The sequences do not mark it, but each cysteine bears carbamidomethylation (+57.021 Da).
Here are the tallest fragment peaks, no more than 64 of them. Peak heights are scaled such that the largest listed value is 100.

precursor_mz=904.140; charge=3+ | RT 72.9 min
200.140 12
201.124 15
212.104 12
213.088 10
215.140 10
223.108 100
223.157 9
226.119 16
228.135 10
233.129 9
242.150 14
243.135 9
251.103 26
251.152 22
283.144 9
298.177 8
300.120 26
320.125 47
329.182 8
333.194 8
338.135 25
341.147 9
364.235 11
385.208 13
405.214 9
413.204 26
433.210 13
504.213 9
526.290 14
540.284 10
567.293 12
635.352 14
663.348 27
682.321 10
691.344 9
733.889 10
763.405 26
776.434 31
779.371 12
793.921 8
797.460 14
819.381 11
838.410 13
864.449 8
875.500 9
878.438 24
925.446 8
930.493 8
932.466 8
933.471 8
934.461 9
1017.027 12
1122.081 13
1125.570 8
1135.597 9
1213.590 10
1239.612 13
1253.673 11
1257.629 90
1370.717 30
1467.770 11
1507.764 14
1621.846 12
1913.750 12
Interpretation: SYSLQVPSDILHLPVELHDFSWK - 0.99
Elemental formula: C127H188N30O36
Cleavages seen: 11 of 22
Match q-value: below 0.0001
From protein: CUB domain-containing protein 1 (CDCP1, Q9H5V8)
Protein's organism: Homo sapiens
Stretches of unproven order: S1-Y2, L4-V6, P7-L11, P14-E16, F20-S21, W22-K23
Identified fragments:
333.194  y2
567.293  y4
682.321  y5
819.381  y6
932.466  y7
1257.629  y10
1370.717  y11
1507.764  y12
1017.027  y17 2+
251.103  b2
338.135  b3
1239.612  y10-H2O
1122.081  y19-NH3 2+
320.125  b3-H2O
433.210  b4-H2O
223.108  a2
200.140  internal QV-CO
201.124  internal SL
215.140  internal EL-CO
223.157  internal LH-CO
228.135  internal QV
242.150  internal LQ
243.135  internal EL
251.152  internal LH
300.120  internal PSD
329.182  internal SLQ
364.235  internal ILH
413.204  internal PSDI
526.290  internal PSDIL
663.348  internal PSDILH
691.344  internal PVELHD
933.471  y7 isotope

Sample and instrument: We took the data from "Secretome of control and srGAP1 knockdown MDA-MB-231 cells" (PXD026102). The sample is from Homo sapiens. The proteins were cleaved with trypsin. Acquisition was done on Q Exactive HF.